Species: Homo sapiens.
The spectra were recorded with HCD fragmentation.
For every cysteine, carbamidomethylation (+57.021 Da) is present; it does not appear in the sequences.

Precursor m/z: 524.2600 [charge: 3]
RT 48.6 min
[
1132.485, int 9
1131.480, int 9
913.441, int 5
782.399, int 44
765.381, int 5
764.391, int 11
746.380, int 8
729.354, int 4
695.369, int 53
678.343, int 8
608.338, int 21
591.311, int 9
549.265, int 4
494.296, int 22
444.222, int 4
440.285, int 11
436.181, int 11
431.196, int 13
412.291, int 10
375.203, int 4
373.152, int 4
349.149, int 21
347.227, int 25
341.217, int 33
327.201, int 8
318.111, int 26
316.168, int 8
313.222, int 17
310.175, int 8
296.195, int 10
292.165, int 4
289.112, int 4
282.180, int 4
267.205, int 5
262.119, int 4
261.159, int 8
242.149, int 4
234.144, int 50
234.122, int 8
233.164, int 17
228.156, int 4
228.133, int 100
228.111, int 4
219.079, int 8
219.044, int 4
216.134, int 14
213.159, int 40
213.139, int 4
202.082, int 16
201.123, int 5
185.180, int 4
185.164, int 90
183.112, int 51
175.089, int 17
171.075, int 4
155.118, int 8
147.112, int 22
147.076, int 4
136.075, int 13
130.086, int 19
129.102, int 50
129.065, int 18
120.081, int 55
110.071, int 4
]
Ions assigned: 147.112 is y1, 234.144 is y2, 347.227 is y3, 494.296 is y4, 608.338 is y5, 695.369 is y6, 782.399 is y7, 913.441 is y8, 129.102 is y1-H2O, 130.086 is y1-NH3, 216.134 is y2-H2O, 591.311 is y5-NH3, 678.343 is y6-NH3, 764.391 is y7-H2O, 765.381 is y7-NH3, 289.112 is int(SSN), 349.149 is int(SNF), 375.203 is int(NFL), 436.181 is int(SSNF), 120.081 is immonium F
Peptide matches: {"AVLVCDMSSNFLSK": 0.90}
Error: +3.2 ppm | Backbone bonds with an ion: 8 of 13 | Neutral mass: 1569.758 Da | Order not fixed by the main ion series: A1-D6